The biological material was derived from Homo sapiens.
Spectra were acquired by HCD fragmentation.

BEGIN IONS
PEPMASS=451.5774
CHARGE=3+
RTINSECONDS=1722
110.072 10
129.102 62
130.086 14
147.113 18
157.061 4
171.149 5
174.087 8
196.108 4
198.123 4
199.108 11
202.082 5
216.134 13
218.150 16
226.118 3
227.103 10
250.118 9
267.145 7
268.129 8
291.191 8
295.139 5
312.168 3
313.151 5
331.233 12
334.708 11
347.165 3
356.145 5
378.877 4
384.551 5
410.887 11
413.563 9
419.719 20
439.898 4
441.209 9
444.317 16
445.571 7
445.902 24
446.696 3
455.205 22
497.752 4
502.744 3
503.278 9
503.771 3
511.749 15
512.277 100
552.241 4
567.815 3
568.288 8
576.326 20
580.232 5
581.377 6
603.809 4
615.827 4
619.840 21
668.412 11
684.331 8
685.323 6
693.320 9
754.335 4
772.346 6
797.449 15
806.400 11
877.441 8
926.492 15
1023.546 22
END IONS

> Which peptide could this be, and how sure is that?
NSKPEESHLLAK
Match probability: 99%
Alternative assignments: none

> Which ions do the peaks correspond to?
immonium H 110.072, y1-H2O 129.102, y1-NH3 130.086, y1 147.113, a2 174.087, int. SK-H2O 198.123, int. PE-CO 199.108, b2 202.082, int. SK 216.134, y2 218.150, int. PE 227.103, y5^2 291.191, b3-H2O 312.168, b3-NH3 313.151, y3 331.233, y6^2 334.708, int. PEE 356.145, y10^3 384.551, y11^3 413.563, y4 444.317, prec-H2O^3 445.571, prec-NH3^3 445.902, b8-NH3^2 446.696, b8^2 455.205, b9-H2O^2 502.744, b9^2 511.749, y9^2 512.277, y10-NH3^2 567.815, b10^2 568.288, y10^2 576.326, int. PEESH 580.232, y5 581.377, b11^2 603.809, y11^2 619.840, y6 668.412, int. PEESHL 693.320, b7-H2O 754.335, b7 772.346, y7 797.449, y8 926.492, y9 1023.546